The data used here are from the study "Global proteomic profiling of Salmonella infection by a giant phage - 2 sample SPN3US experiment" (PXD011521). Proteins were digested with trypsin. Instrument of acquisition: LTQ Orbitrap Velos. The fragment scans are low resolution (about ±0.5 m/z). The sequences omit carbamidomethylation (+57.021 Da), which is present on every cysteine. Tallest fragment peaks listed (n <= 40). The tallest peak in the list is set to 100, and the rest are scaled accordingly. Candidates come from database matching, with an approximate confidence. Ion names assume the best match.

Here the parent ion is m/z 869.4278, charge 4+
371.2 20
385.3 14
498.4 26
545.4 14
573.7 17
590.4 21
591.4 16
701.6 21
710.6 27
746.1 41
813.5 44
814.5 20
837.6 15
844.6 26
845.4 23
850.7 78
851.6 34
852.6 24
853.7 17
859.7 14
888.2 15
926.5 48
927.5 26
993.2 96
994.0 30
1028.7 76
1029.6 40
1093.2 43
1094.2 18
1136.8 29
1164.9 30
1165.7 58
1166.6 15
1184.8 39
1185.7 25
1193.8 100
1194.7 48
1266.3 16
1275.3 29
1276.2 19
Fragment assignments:
m/z 993.2: y(17)++
m/z 1028.7: y(18)++ +A
m/z 1093.2: y(19)++ +E
m/z 1136.8: y(20)++ +S
m/z 1164.9: y(21)++ +G
m/z 1193.8: y(22)++ +G
m/z 1275.3: y(23)++ +Y
m/z 385.3: b(4)
m/z 813.5: b(8)
m/z 926.5: b(9) +I
m/z 545.4: b(10)++ +Y
m/z 710.6: b(14)++
m/z 746.1: b(15)++ +A
m/z 590.4: y(5)-NH3
m/z 1266.3: y(23)-H2O++
m/z 850.7: y(23)+++ or b(17)++
m/z 888.2: y(15)++ or y(24)+++
m/z 814.5: b(8) M+1
m/z 927.5: b(9) M+1
Sequence: AANKFPAIIYGGSEAPIAIELDHDQVM[Oxidation]NM[Oxidation]QAK
Assignment confidence: fairly high, 90%
Molecular formula: C152H240N40O49S2
Calculated mass: 3473.6959 Da
Precursor error: -4.0 ppm
Stretches of unproven order: A1-K4, F5-I8, P16-K32